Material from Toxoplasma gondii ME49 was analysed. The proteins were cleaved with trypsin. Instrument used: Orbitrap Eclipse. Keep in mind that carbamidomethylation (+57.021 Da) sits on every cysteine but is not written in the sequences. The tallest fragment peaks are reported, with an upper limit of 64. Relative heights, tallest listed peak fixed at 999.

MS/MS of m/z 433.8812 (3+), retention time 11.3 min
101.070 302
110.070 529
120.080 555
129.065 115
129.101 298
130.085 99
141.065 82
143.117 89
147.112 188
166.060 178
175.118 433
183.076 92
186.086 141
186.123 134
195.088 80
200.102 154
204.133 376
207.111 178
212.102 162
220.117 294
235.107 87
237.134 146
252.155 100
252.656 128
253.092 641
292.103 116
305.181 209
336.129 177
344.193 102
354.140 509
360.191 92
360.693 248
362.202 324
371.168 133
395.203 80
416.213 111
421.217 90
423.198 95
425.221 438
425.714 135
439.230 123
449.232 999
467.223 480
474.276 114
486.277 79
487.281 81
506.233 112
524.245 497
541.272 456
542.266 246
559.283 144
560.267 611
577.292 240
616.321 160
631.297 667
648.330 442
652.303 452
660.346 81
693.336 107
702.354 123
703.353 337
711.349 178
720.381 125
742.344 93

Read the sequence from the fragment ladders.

The precursor, m/z 433.8812 with charge state 3+, has neutral mass 1298.622 Da.

y ions, from the C-terminus, starting at water plus a proton (19.018):
y1 147.112: +128.094 = K
y2 204.133: +57.021 = G
y3 305.181: +101.048 = T
y4 362.202: +57.021 = G
y5 449.232: +87.030 = S
y6 577.292: +128.060 = Q
y7 648.330: +71.038 = A
Subtracting the last y ion from MH+: 651.30 = an unassigned stretch

b series | from N-terminus | start H+ (1.007):
b2 253.092: +252.085 = a gap that may be D + H (this step gives no order)
b3 354.140: +101.048 = T
b4 467.223: +113.083 = L/I
b5 524.245: +57.022 = G
b6 652.303: +128.058 = Q

That gives [gap 252.085]TLGQAQSGTGK; these steps do not settle the rest. Leu and Ile weigh the same, so both are written L.

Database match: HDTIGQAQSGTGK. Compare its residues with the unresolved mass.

Gap 252.085 -> HD (252.086)
Calculated mass 1298.621 Da; observed 1298.622 Da.

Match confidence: 99%
Identified fragments: imm Q at 101.070, imm H at 110.070, y1-H2O at 129.101, y1-NH3 at 130.085, y1 at 147.112, internal GQ at 186.086, y2-H2O at 186.123, internal QA at 200.102, y2 at 204.133, b2 at 253.092, y3 at 305.181, b3-H2O at 336.129, y4-H2O at 344.193, b3 at 354.140, y4 at 362.202, a4 at 439.230, y5 at 449.232, b4 at 467.223, b5-H2O at 506.233, b5 at 524.245, y6-H2O at 559.283, y6-NH3 at 560.267, y6 at 577.292, y7-NH3 at 631.297, y7 at 648.330, b6 at 652.303